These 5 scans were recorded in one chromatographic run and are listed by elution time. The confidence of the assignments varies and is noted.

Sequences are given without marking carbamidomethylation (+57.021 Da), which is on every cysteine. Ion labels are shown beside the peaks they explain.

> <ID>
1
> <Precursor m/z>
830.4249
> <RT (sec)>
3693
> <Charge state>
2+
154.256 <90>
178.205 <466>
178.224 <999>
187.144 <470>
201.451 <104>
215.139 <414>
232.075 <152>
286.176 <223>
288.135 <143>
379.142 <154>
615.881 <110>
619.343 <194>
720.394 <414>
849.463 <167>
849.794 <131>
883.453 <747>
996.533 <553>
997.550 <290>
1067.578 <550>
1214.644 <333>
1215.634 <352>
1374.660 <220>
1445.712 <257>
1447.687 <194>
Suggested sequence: not identified

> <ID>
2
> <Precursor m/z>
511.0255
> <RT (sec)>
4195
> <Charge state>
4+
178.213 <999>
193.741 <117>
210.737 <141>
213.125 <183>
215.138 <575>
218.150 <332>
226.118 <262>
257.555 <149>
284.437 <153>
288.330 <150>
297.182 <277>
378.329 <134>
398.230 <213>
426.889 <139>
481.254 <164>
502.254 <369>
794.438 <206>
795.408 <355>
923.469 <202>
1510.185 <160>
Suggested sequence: no confident match

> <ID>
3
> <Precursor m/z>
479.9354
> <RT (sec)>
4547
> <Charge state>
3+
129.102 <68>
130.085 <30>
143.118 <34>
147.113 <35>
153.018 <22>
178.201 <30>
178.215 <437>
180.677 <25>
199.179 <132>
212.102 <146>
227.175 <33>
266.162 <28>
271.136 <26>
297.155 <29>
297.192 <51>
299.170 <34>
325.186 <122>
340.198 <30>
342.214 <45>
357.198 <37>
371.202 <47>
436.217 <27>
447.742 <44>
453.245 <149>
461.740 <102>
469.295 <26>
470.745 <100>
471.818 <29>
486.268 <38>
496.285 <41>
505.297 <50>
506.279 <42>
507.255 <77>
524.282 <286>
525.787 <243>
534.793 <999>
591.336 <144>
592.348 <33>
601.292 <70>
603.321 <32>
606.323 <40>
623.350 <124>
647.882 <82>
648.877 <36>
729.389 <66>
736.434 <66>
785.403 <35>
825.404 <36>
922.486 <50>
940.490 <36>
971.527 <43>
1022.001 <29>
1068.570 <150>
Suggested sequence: no peptide assigned

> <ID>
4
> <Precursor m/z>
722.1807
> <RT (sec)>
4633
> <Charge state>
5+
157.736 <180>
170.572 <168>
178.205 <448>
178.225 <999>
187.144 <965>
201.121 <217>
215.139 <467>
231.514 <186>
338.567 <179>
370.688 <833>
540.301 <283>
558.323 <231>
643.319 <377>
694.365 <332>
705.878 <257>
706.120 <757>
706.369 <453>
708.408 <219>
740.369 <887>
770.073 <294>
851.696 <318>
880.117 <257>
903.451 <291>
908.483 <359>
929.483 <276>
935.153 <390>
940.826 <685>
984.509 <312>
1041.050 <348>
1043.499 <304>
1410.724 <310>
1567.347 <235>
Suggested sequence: no confident match

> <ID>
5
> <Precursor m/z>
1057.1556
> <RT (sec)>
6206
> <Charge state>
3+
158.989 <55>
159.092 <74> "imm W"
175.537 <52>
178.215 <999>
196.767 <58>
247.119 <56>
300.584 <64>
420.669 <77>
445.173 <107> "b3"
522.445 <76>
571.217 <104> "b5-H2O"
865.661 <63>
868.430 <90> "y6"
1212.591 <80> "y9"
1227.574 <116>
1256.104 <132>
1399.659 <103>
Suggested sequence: [+42.0106]-SWESGAGPGLGSQGMDLVWSAWYGK[+114.0429]CVK (0.55); or [+42.0106]-SWESGAGPGLGSQGMDLVWSAWYGKCVK[+114.0429] (0.05)
Same sequence; the site is what is uncertain.

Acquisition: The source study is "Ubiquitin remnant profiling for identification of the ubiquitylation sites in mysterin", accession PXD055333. Organism of origin: Homo sapiens. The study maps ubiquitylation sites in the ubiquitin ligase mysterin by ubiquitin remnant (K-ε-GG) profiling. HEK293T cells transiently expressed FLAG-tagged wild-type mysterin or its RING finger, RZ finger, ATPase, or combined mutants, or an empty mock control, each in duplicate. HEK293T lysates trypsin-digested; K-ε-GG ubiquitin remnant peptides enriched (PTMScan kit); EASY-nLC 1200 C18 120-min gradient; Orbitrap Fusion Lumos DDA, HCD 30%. Experimental condition: strain: HEK293T; material: cells; genotype: mysterin wild type overexpression; extract: K-ε-GG ubiquitin remnant peptide enrichment. Proteolytic enzyme: trypsin. MS/MS on Orbitrap Fusion Lumos, fragmentation by HCD.